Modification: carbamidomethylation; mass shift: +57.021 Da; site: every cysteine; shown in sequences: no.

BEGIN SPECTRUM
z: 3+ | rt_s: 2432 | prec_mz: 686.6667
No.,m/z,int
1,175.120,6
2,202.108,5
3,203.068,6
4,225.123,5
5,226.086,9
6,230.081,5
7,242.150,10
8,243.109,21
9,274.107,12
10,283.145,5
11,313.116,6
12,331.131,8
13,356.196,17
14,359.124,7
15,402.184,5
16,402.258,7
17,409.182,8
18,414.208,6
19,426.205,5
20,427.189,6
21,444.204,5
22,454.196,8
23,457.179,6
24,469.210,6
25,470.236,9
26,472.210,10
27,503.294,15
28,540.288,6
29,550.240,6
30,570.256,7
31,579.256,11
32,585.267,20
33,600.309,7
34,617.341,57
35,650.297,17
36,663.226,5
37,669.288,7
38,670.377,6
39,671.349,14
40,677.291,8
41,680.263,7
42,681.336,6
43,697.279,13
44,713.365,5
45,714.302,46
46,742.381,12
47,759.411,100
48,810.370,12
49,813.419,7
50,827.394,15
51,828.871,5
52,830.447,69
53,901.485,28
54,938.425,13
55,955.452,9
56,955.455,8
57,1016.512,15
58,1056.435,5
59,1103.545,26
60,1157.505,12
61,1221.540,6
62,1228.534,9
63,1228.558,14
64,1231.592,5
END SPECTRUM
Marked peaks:
y1	175.12
y4	503.29
y5	617.34
y7	759.41
y8	830.45
y9	901.49
y10	1016.51
y11	1103.55
y12	1231.59
b2	243.11
b3	356.20
b4	470.24
b5	585.27
b6	714.30
b7	827.39
b8	955.45
b10	1157.51
b11	1228.53
y5-NH3	600.31
y6-NH3	671.35
y7-NH3	742.38
y8-NH3	813.42
b2-NH3	226.09
b6-NH3	697.28
b7-NH3	810.37
b8-NH3	938.43
SD internal	203.07
QL internal	242.15
Call: NQLNDELQSDAAAANTNIR (confident)
Precursor mass error: +0.4 ppm; Explained intensity: 69%; Backbone bonds with an ion: 14 of 18; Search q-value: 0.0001; Precursor neutral mass: 2056.978 Da; Residues the ladder does not order: N1-Q2, T16-I18

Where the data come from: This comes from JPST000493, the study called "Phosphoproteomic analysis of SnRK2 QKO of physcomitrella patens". Sample conditions: organism: Physcomitrella patens. The protein sample was treated with trypsin for digestion. Instrument of acquisition: TripleTOF 5600.